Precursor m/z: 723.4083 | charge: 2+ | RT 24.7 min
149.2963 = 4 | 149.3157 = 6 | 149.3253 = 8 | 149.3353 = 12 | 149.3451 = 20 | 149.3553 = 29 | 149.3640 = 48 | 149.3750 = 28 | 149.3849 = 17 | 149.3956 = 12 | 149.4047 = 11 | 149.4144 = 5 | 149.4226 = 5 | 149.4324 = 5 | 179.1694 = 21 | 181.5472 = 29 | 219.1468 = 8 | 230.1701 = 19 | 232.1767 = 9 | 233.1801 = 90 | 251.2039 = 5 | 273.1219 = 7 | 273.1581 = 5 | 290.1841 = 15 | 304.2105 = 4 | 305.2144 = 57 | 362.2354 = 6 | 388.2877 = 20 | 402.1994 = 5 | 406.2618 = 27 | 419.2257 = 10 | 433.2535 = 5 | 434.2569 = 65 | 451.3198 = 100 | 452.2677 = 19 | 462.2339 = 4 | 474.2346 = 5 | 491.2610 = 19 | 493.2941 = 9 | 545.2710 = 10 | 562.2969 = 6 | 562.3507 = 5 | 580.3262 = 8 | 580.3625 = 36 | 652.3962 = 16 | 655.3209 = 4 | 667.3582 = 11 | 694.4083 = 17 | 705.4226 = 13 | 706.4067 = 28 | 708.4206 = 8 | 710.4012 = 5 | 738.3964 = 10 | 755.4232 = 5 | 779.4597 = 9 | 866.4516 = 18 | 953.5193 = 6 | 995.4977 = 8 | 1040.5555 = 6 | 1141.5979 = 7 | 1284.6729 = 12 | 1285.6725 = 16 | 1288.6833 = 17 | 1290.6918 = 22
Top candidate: [+304.2071]-TSSSAQEK[+304.2071]
Estimated confidence: very high, 99%
Runners-up: nothing close
Modifications: a TMTpro tag on the N-terminus and a TMTpro tag on K8; Molecular formula: C48[13C]14H106N12[15N]4O22; Theoretical neutral mass: 1444.8019 Da; Mass error: +0.1 ppm; Explained intensity: 30%; Bond coverage: 7 of 7; Taxon: Mus musculus; Observed mass: 1444.802 Da
Peak assignments: 451.3198 y1+, 305.2144 whole tag, 580.3625 y2+, 406.2618 b1+, 866.4516 b6+, 667.3582 b4+, 738.3964 b5+, 779.4597 y4+, 493.2941 b2+, 708.4206 y3+, 580.3262 b3+, 995.4977 b7+, 1040.5555 y7+, 953.5193 y6+, 710.4012 a5+, 562.3507 y2-H2O+

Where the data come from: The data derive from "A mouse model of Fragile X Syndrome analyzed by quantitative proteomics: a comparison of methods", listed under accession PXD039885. The sample originates from Mus musculus. The study compares seven quantitative proteomics strategies (label-free DDA, BoxCar, DIA, and several TMTpro methods including MS2, SPS-MS3, real-time search and complementary ion quantification) on cerebellum from wild type and Fmr1 knockout mice, a model of Fragile X Syndrome. Four biological replicates per genotype, each pooled from three mice, were prepared. In TMT runs all samples of both genotypes are multiplexed in one run. Sample details: material: cerebellum; tmt mix: wild type and Fmr1 knockout. Digested with trypsin. The peptide ions were fragmented by HCD; the mass spectrometer was Orbitrap Eclipse.